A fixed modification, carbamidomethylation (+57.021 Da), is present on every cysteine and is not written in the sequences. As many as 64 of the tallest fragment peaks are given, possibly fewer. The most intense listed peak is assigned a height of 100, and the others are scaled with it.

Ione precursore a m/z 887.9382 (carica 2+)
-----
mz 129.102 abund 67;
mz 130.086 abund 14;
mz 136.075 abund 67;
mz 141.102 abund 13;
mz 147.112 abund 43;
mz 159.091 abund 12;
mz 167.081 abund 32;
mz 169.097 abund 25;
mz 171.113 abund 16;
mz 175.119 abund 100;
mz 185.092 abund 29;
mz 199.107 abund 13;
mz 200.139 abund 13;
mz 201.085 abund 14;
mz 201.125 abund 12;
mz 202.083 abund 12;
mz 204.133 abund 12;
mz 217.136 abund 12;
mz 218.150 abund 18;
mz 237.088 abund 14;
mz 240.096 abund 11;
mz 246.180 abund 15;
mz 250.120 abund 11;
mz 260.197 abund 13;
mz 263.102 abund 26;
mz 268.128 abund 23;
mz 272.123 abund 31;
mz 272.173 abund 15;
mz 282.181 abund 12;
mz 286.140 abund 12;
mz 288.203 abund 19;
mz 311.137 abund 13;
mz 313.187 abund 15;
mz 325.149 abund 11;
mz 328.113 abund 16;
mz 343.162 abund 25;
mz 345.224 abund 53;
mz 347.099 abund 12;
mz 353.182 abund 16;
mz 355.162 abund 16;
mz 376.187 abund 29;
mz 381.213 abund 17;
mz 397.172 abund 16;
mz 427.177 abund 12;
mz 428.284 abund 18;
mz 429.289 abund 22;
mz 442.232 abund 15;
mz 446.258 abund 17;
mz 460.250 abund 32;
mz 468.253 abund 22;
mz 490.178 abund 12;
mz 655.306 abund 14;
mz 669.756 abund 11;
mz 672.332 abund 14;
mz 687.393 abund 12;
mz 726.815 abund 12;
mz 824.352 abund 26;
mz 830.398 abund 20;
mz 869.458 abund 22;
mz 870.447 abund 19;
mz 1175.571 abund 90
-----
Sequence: PSTSNLPTFSAPDDVAR - 99%
Mods: none | Calculated mass: 1773.8533 Da | Mass error: +4.8 ppm | Matched intensity: 33% | Bonds covered: 8 of 16 | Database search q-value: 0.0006 | Precursor neutral mass: 1773.862 Da | Order not fixed by the main ion series: P1-S2, S4-L6, P7-F9, S10-A11, P12-D13, V15-A16
Peak annotations:
  167.08 b2-H2O+
  175.12 y1+
  185.09 b2+
  268.13 b3-H2O+
  286.14 b3+
  328.11 internal PDD
  345.22 y3+
  355.16 b4-H2O+
  460.25 y4+
  655.31 y6-NH3+
  672.33 y6+
  830.40 y8+
  1175.57 y11+

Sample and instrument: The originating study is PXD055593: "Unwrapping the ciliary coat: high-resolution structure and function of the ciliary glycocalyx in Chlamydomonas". The sample comes from Chlamydomonas reinhardtii. Conditions of this sample: strain: M32; genotype: wild type; material: isolated cilia. Peptides were produced with trypsin as the protease. The fragmentation method was HCD, and the measurements were made on Q Exactive HF.